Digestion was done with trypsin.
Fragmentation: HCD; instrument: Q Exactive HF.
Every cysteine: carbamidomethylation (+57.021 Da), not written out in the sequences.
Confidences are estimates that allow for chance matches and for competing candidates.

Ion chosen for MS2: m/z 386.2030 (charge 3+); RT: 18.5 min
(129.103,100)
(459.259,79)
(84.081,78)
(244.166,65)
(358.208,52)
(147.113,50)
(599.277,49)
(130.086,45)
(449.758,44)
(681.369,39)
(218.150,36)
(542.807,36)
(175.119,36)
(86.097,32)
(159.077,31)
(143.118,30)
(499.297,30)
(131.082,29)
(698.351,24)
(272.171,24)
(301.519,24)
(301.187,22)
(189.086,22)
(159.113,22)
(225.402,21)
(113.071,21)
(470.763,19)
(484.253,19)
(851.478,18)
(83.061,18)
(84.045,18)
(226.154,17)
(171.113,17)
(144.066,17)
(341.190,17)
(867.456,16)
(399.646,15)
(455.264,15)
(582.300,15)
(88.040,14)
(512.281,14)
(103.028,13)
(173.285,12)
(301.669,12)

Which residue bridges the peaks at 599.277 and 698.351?
Between the peaks lies a gap of 99.074, matching valine (V), for which the residue mass is 99.068.

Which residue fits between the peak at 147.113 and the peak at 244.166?
The match is proline (P): gap 97.053, residue mass 97.053.

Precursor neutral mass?
In daltons, 1155.587, from (m/z − 1.00728) × 3.

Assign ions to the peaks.
147.113 [y1] | 244.166 [y2] | 301.187 [y3] | 358.208 [y4] | 459.259 [y5] | 470.763 [y9^2] | 599.277 [b5] | 698.351 [b6] | 129.103 [y1-H2O] | 130.086 [y1-NH3] | 226.154 [y2-H2O] | 512.281 [y10-H2O^2] | 88.040 [a1] | 189.086 [a2] | 484.253 [int. TRPE] | 84.045 [E-H2O immonium] | 84.081 [K-NH3 immonium]

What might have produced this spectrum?
DTRPEVTGGPK
Assignment confidence: 99%
Not ruled out: none in contention

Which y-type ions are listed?
y1, y2, y3, y4, y5 and y9.

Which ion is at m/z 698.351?
m/z 698.351 corresponds to b6, i.e. the first 6 residues (DTRPEV), charge 1+.

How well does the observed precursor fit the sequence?
-1.1 ppm, based on a calculated m/z of 386.2034.

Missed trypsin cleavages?
None present.